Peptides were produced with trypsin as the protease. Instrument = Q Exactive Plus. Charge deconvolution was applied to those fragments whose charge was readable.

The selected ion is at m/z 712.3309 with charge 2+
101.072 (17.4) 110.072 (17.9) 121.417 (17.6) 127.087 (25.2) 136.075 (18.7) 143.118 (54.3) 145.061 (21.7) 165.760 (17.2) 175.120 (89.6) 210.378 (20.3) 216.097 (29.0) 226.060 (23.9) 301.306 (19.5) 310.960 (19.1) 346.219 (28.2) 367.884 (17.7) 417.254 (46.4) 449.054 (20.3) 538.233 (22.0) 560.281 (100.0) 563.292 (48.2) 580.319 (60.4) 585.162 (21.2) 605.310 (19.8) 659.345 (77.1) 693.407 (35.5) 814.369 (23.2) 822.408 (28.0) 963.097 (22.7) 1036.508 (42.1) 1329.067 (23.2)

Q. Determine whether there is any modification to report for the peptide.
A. Yes, modified as follows: carbamylation on K11.

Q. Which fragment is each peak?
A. 175.120 y1 +R, 346.219 y2 +K(+43.01), 417.254 y3 +A, 580.319 y4 +Y, 693.407 y5 +L, 1036.508 y8 +NND, 563.292 y4-17, 145.061 a2, 136.075 imm(Y)

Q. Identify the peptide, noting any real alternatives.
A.
1. GDTNNNDLYAK(+43.01)R (confidence 90%)

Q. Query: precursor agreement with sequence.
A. Error -1.1 ppm vs. calculated m/z 712.3317.